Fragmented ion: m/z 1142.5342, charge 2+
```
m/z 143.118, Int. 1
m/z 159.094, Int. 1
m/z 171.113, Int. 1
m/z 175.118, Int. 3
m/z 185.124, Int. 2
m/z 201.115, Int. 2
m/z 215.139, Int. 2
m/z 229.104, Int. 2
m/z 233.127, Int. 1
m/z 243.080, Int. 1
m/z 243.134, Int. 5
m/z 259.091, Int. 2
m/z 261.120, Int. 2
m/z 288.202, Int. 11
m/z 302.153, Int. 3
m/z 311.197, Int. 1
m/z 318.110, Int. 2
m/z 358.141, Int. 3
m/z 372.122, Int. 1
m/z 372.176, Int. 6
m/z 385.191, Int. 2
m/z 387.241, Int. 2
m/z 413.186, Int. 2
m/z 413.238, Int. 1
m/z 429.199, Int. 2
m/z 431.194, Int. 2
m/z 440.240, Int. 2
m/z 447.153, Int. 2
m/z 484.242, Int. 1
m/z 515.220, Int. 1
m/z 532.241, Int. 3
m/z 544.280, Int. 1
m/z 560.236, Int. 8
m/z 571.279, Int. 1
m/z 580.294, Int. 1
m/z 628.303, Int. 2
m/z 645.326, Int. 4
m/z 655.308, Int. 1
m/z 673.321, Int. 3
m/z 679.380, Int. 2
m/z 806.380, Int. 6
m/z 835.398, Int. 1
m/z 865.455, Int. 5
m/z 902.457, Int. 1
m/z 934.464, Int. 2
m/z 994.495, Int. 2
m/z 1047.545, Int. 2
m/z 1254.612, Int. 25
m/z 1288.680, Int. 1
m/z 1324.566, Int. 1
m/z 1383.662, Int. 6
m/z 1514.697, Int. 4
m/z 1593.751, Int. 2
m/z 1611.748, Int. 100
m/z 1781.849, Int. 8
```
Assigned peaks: 175.118 (y1), 288.202 (y2), 679.380 (y5), 865.455 (y6), 994.495 (y7), 1254.612 (y9), 1383.662 (y10), 1514.697 (y11), 1611.748 (y12), 806.380 (y12^2), 1781.849 (y14), 243.134 (b2), 372.176 (b3), 560.236 (b5), 673.321 (b6), 1593.751 (y12-H2O), 655.308 (b6-H2O), 215.139 (a2), 532.241 (a5), 645.326 (a6), 143.118 (internal GL-CO), 171.113 (internal GL), 259.091 (internal EE), 302.153 (internal MGL), 318.110 (internal EMG), 358.141 (internal PME), 431.194 (internal EMGL), 447.153 (internal EEMG), 159.094 (imm. W)
Likeliest peptide: IEEMGLPMEPYEWYLDLR 99%
PTMs: none
Formula: C105H154N22O31S2
Theoretical neutral mass: 2283.0592 Da
Error: -2.3 ppm
Explained intensity: 84%
Bond coverage: 13 of 17
Protein match: Asparagine--tRNA ligase, cytoplasmic 3 (SYNC3, Q9SSK1)
Protein positions: 512-529
Taxon: Arabidopsis thaliana
Neutral mass: 2283.054 Da
Order not shown by the fragments: I1-E2, P10-Y11, Y14-D16

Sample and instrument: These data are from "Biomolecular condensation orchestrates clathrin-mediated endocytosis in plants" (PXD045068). The analysed material came from Arabidopsis thaliana. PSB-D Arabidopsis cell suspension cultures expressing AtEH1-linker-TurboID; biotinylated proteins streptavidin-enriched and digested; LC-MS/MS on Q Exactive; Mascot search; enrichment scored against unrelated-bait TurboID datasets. The sample: strain: PSB-D; material: cell suspension culture. For digestion, trypsin was used. Measurements were performed with Q Exactive as the instrument.